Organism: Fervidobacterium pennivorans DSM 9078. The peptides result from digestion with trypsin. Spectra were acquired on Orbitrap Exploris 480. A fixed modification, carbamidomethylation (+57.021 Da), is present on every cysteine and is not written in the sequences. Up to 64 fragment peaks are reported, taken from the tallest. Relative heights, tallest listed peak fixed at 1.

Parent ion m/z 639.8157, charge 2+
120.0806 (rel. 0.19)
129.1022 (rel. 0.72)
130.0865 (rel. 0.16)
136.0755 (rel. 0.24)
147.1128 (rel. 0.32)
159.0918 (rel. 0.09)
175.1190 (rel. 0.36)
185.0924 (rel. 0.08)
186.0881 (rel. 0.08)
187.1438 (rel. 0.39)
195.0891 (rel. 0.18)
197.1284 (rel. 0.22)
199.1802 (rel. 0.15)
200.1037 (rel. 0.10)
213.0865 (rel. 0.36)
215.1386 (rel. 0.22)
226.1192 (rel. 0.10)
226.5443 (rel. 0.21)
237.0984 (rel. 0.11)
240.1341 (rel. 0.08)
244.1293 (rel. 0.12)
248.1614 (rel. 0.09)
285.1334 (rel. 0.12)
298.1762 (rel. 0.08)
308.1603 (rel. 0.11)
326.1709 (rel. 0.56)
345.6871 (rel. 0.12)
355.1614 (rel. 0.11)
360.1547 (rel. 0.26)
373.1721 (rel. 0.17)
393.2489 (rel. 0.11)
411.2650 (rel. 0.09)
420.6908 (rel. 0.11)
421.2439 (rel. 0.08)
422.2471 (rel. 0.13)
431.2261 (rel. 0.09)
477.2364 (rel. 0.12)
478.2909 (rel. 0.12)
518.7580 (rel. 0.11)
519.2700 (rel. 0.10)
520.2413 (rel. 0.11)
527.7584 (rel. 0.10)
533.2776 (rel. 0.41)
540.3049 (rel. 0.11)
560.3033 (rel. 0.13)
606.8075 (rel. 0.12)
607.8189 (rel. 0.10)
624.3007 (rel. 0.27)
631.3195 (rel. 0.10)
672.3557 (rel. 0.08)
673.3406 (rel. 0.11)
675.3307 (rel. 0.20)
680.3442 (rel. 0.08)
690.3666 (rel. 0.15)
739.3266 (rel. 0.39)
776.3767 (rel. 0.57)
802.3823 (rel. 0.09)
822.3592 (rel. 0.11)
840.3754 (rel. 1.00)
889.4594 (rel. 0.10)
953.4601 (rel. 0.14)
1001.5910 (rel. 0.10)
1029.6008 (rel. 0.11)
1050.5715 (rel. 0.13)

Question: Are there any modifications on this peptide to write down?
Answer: Yes, the following: cyclisation to pyroglutamate on the N-terminus and oxidation on M9.

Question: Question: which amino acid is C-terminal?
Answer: Lysine, written K.

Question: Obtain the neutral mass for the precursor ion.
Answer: It is 1277.617 Da, since (m/z − 1.00728) × 2 gives that value.

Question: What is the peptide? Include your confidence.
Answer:
1) [Gln->pyro-Glu]-QITLTDSDM[Oxidation]KK	0.99

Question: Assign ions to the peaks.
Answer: {"y7": 840.38, "y1-H2O": 129.10, "y7-CH4SO": 776.38, "b3": 326.17, "y6": 739.33, "y1": 147.11, "y5": 624.30, "a2": 197.13, "y6-CH4SO": 675.33, "y1-NH3": 130.09, "y8": 953.46, "y5-CH4SO": 560.30, "y3": 422.25, "y8 2+": 477.24, "y7 2+": 420.69, "y7-H2O": 822.36, "y9-H2O 2+": 518.76, "b5": 540.30, "y4-NH3": 520.24, "b3-H2O": 308.16, "y8-CH4SO": 889.46, "y9 2+": 527.76, "precursor-CH4SO 2+": 607.82, "a3": 298.18, "b4-H2O": 421.24}

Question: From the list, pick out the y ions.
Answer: y1, y3, y5, y6, y7, y8 and y9.

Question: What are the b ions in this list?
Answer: b3 and b5.